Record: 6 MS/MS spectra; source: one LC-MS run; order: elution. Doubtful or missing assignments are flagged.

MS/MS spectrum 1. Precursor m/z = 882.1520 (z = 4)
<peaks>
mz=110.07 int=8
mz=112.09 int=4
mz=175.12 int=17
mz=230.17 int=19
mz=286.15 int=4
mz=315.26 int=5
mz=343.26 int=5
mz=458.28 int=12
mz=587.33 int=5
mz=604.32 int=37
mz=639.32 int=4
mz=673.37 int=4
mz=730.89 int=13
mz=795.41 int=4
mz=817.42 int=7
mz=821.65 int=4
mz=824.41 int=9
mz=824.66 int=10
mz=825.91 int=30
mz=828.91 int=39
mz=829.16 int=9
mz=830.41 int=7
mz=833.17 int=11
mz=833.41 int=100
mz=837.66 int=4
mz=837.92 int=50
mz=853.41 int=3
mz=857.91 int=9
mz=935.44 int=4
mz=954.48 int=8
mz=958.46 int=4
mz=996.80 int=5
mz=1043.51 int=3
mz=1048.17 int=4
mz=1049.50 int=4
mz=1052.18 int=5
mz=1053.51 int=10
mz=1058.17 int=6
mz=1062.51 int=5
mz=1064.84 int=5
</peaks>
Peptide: (tmt)-IDASK(tmt)NEEDEGHS(ph)NSS(ph)PRHTEAAAAQR
Certainty: 50%
Other contenders: (tmt)-IDASK(tmt)NEEDEGHSNS(ph)S(ph)PRHTEAAAAQR (prob. 35%); other (prob. 15%)
The fragments leave the site open.
Peak assignments, assuming the first:
<peaks>
mz=110.07 int=8 <immonium H>
mz=112.09 int=4 <immonium R-NH3>
mz=175.12 int=17 <y(1)>
mz=230.17 int=19 <cleaved tag>
mz=286.15 int=4 <y(2)-NH3>
mz=315.26 int=5 <a(1)>
mz=343.26 int=5 <b(1)>
mz=458.28 int=12 <b(2)>
mz=587.33 int=5 <y(6)>
mz=604.32 int=37 <y(11)²⁺>
mz=639.32 int=4 <unknown>
mz=673.37 int=4 <b(8)²⁺>
mz=730.89 int=13 <b(9)²⁺>
mz=795.41 int=4 <b(10)²⁺>
mz=817.42 int=7 <y(8)>
mz=821.65 int=4 <unknown>
mz=824.41 int=9 <unknown>
mz=824.66 int=10 <unknown>
mz=825.91 int=30 <unknown>
mz=828.91 int=39 <unknown>
mz=829.16 int=9 <unknown>
mz=830.41 int=7 <unknown>
mz=833.17 int=11 <unknown>
mz=833.41 int=100 <unknown>
mz=837.66 int=4 <unknown>
mz=837.92 int=50 <unknown>
mz=853.41 int=3 <unknown>
mz=857.91 int=9 <unknown>
mz=935.44 int=4 <unknown>
mz=954.48 int=8 <y(9)>
mz=958.46 int=4 <unknown>
mz=996.80 int=5 <unknown>
mz=1043.51 int=3 <unknown>
mz=1048.17 int=4 <unknown>
mz=1049.50 int=4 <unknown>
mz=1052.18 int=5 <unknown>
mz=1053.51 int=10 <unknown>
mz=1058.17 int=6 <unknown>
mz=1062.51 int=5 <unknown>
mz=1064.84 int=5 <unknown>
</peaks>

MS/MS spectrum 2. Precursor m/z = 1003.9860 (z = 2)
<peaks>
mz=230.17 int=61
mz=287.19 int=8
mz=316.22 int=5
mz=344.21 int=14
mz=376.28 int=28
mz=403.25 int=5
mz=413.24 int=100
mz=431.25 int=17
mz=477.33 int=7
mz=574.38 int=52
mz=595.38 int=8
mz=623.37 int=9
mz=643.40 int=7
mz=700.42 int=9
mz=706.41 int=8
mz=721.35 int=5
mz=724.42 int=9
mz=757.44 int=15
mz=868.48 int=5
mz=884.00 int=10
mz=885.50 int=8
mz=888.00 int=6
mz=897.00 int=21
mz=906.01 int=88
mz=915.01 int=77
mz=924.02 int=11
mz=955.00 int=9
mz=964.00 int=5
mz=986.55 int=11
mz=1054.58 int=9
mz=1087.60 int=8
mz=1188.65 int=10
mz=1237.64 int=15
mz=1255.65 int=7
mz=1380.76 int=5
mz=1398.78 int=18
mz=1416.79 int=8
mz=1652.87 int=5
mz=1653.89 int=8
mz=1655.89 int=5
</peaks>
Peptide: (tmt)-GGS(ph)PLTTTQGGS(ph)PTK(tmt)
Certainty: 99%
Peak assignments:
<peaks>
mz=230.17 int=61 <cleaved tag>
mz=287.19 int=8 <b(1)>
mz=316.22 int=5 <a(2)>
mz=344.21 int=14 <b(2)>
mz=376.28 int=28 <y(1)>
mz=403.25 int=5 <unknown>
mz=413.24 int=100 <b(3)-H3PO4>
mz=431.25 int=17 <unknown>
mz=477.33 int=7 <y(2)>
mz=574.38 int=52 <y(3)>
mz=595.38 int=8 <unknown>
mz=623.37 int=9 <b(5)-H3PO4>
mz=643.40 int=7 <y(4)-H3PO4>
mz=700.42 int=9 <y(5)-H3PO4>
mz=706.41 int=8 <unknown>
mz=721.35 int=5 <b(5)>
mz=724.42 int=9 <b(6)-H3PO4>
mz=757.44 int=15 <y(6)-H3PO4>
mz=868.48 int=5 <unknown>
mz=884.00 int=10 <unknown>
mz=885.50 int=8 <y(7)-H3PO4>
mz=888.00 int=6 <unknown>
mz=897.00 int=21 <unknown>
mz=906.01 int=88 <unknown>
mz=915.01 int=77 <unknown>
mz=924.02 int=11 <unknown>
mz=955.00 int=9 <prec-H3PO4²⁺>
mz=964.00 int=5 <unknown>
mz=986.55 int=11 <y(8)-H3PO4>
mz=1054.58 int=9 <b(9)-H3PO4>
mz=1087.60 int=8 <y(9)-H3PO4>
mz=1188.65 int=10 <y(10)-H3PO4>
mz=1237.64 int=15 <unknown>
mz=1255.65 int=7 <unknown>
mz=1380.76 int=5 <unknown>
mz=1398.78 int=18 <y(12)-H3PO4>
mz=1416.79 int=8 <unknown>
mz=1652.87 int=5 <unknown>
mz=1653.89 int=8 <unknown>
mz=1655.89 int=5 <unknown>
</peaks>

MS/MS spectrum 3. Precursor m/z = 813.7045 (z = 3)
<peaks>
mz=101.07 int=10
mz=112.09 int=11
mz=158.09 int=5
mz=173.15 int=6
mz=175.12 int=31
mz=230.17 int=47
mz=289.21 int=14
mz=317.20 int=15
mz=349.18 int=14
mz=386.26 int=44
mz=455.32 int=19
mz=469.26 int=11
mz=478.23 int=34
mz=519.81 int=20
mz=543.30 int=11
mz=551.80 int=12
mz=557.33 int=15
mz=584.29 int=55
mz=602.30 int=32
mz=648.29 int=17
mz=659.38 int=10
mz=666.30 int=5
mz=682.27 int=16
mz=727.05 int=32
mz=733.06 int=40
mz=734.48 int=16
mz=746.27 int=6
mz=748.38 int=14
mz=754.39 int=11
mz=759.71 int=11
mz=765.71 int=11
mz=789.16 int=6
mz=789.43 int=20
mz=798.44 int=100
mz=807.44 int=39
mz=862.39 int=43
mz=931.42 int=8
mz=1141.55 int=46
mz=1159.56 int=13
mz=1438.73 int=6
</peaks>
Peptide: (tmt)-SM(ox)S(ph)DPK(tmt)PLS(ph)PTADESSR
Certainty: 95%
Other contenders: (tmt)-S(ph)M(ox)SDPK(tmt)PLS(ph)PTADESSR (prob. 5%)
The fragments leave the site open.
Peak assignments, assuming the first:
<peaks>
mz=101.07 int=10 <unknown>
mz=112.09 int=11 <immonium R-NH3>
mz=158.09 int=5 <y(1)-NH3>
mz=173.15 int=6 <unknown>
mz=175.12 int=31 <y(1)>
mz=230.17 int=47 <cleaved tag>
mz=289.21 int=14 <a(1)>
mz=317.20 int=15 <b(1)>
mz=349.18 int=14 <y(3)>
mz=386.26 int=44 <unknown>
mz=455.32 int=19 <unknown>
mz=469.26 int=11 <unknown>
mz=478.23 int=34 <y(4)>
mz=519.81 int=20 <unknown>
mz=543.30 int=11 <unknown>
mz=551.80 int=12 <b(6)-H3PO4²⁺>
mz=557.33 int=15 <unknown>
mz=584.29 int=55 <unknown>
mz=602.30 int=32 <unknown>
mz=648.29 int=17 <b(4)-H3PO4>
mz=659.38 int=10 <unknown>
mz=666.30 int=5 <unknown>
mz=682.27 int=16 <b(4)-CH4SO>
mz=727.05 int=32 <unknown>
mz=733.06 int=40 <unknown>
mz=734.48 int=16 <unknown>
mz=746.27 int=6 <b(4)>
mz=748.38 int=14 <unknown>
mz=754.39 int=11 <unknown>
mz=759.71 int=11 <unknown>
mz=765.71 int=11 <unknown>
mz=789.16 int=6 <unknown>
mz=789.43 int=20 <unknown>
mz=798.44 int=100 <y(13)-H3PO4²⁺>
mz=807.44 int=39 <unknown>
mz=862.39 int=43 <y(8)>
mz=931.42 int=8 <y(9)-H3PO4>
mz=1141.55 int=46 <y(11)-H3PO4>
mz=1159.56 int=13 <unknown>
mz=1438.73 int=6 <unknown>
</peaks>

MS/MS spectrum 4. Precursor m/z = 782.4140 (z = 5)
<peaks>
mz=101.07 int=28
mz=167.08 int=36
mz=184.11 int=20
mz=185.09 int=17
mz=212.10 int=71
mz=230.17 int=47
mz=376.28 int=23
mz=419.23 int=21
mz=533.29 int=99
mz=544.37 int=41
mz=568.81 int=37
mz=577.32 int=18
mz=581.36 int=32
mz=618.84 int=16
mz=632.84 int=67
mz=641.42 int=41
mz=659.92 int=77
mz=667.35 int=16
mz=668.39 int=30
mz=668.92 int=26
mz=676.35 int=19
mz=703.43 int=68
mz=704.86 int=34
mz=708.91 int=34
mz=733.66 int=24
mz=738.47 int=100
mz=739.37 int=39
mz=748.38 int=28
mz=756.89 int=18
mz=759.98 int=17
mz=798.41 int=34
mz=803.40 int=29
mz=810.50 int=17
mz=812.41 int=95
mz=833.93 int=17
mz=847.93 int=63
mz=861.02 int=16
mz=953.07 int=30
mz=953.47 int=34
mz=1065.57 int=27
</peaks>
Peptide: (tmt)-REHANIDAQSGSQAPNPSTTISPGK(tmt)S(ph)PPPAK(tmt)
Certainty: 90%
Other contenders: (tmt)-REHANIDAQSGSQAPNPSTTIS(ph)PGK(tmt)SPPPAK(tmt) (prob. 5%)
The fragments leave the site open.
Peak assignments, assuming the first:
<peaks>
mz=101.07 int=28 <immonium Q>
mz=167.08 int=36 <int PS-H2O>
mz=184.11 int=20 <int PN-CO>
mz=185.09 int=17 <int PS>
mz=212.10 int=71 <int PN>
mz=230.17 int=47 <cleaved tag>
mz=376.28 int=23 <y(1)>
mz=419.23 int=21 <b(5)²⁺>
mz=533.29 int=99 <b(7)²⁺>
mz=544.37 int=41 <y(3)>
mz=568.81 int=37 <b(8)²⁺>
mz=577.32 int=18 <unknown>
mz=581.36 int=32 <unknown>
mz=618.84 int=16 <unknown>
mz=632.84 int=67 <b(9)²⁺>
mz=641.42 int=41 <y(4)>
mz=659.92 int=77 <y(9)-H3PO4²⁺>
mz=667.35 int=16 <b(10)-H2O²⁺>
mz=668.39 int=30 <unknown>
mz=668.92 int=26 <unknown>
mz=676.35 int=19 <b(10)²⁺>
mz=703.43 int=68 <y(10)-H3PO4²⁺>
mz=704.86 int=34 <b(11)²⁺>
mz=708.91 int=34 <y(9)²⁺>
mz=733.66 int=24 <unknown>
mz=738.47 int=100 <y(5)>
mz=739.37 int=39 <b(12)-H2O²⁺>
mz=748.38 int=28 <b(12)²⁺>
mz=756.89 int=18 <unknown>
mz=759.98 int=17 <y(11)-H3PO4²⁺>
mz=798.41 int=34 <unknown>
mz=803.40 int=29 <b(13)-H2O²⁺>
mz=810.50 int=17 <y(12)-H3PO4²⁺>
mz=812.41 int=95 <b(13)²⁺>
mz=833.93 int=17 <unknown>
mz=847.93 int=63 <b(14)²⁺>
mz=861.02 int=16 <y(13)-H3PO4²⁺>
mz=953.07 int=30 <y(15)-H3PO4²⁺>
mz=953.47 int=34 <b(16)²⁺>
mz=1065.57 int=27 <b(7)>
</peaks>

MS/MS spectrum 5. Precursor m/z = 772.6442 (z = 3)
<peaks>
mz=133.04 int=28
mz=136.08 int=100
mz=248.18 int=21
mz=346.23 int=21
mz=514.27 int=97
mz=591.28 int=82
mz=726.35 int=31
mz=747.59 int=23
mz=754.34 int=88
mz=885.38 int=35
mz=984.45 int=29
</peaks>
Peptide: (tmt)-SNC(cam)YMVC(cam)AGESM(ox)S(ph)PGQGR
Certainty: 75%
Other contenders: (tmt)-SNC(cam)YMVC(cam)AGES(ph)M(ox)SPGQGR (prob. 15%)
The fragments leave the site open.
Peak assignments, assuming the first:
<peaks>
mz=133.04 int=28 <immonium C(cam)>
mz=136.08 int=100 <immonium Y>
mz=248.18 int=21 <unknown>
mz=346.23 int=21 <unknown>
mz=514.27 int=97 <y(5)>
mz=591.28 int=82 <b(3)>
mz=726.35 int=31 <a(4)>
mz=747.59 int=23 <unknown>
mz=754.34 int=88 <b(4)>
mz=885.38 int=35 <b(5)>
mz=984.45 int=29 <b(6)>
</peaks>

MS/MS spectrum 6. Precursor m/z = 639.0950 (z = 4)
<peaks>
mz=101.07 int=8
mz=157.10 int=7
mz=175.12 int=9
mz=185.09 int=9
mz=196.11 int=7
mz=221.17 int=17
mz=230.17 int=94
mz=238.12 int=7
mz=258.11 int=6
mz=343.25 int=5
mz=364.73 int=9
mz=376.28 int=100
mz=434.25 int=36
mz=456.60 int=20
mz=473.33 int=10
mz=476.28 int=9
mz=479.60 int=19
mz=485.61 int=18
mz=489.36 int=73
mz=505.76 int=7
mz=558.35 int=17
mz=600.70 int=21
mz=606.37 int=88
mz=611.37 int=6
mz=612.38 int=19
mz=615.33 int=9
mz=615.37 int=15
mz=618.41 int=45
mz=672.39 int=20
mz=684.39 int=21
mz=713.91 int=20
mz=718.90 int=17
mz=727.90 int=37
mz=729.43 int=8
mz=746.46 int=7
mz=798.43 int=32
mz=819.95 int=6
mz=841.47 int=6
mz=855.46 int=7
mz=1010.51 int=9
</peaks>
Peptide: (tmt)-LGTGGGGS(ph)PDK(tmt)SPSAQELK(tmt)
Certainty: 98%
Peak assignments:
<peaks>
mz=101.07 int=8 <immonium Q>
mz=157.10 int=7 <int SP-CO>
mz=175.12 int=9 <unknown>
mz=185.09 int=9 <int SP>
mz=196.11 int=7 <unknown>
mz=221.17 int=17 <unknown>
mz=230.17 int=94 <cleaved tag>
mz=238.12 int=7 <unknown>
mz=258.11 int=6 <int QE>
mz=343.25 int=5 <b(1)>
mz=364.73 int=9 <y(4)-H2O²⁺>
mz=376.28 int=100 <y(1)>
mz=434.25 int=36 <unknown>
mz=456.60 int=20 <unknown>
mz=473.33 int=10 <a(3)>
mz=476.28 int=9 <unknown>
mz=479.60 int=19 <unknown>
mz=485.61 int=18 <unknown>
mz=489.36 int=73 <y(2)>
mz=505.76 int=7 <unknown>
mz=558.35 int=17 <b(4)>
mz=600.70 int=21 <unknown>
mz=606.37 int=88 <unknown>
mz=611.37 int=6 <unknown>
mz=612.38 int=19 <unknown>
mz=615.33 int=9 <unknown>
mz=615.37 int=15 <b(5)>
mz=618.41 int=45 <y(3)>
mz=672.39 int=20 <b(6)>
mz=684.39 int=21 <b(11)-H3PO4²⁺>
mz=713.91 int=20 <unknown>
mz=718.90 int=17 <unknown>
mz=727.90 int=37 <b(12)-H3PO4²⁺>
mz=729.43 int=8 <unknown>
mz=746.46 int=7 <y(4)>
mz=798.43 int=32 <b(8)-H3PO4>
mz=819.95 int=6 <b(14)-H3PO4²⁺>
mz=841.47 int=6 <unknown>
mz=855.46 int=7 <b(15)-H3PO4²⁺>
mz=1010.51 int=9 <b(10)-H3PO4>
</peaks>

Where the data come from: The biological material was derived from Mus musculus. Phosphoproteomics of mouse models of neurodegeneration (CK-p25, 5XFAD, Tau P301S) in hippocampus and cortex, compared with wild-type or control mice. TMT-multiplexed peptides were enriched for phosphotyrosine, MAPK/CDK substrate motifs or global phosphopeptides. Sample conditions: method: TMT labelled, phosphopeptide enrichment, LC-MS/MS. The enzyme used for digestion was trypsin. How were the ions fragmented? By HCD.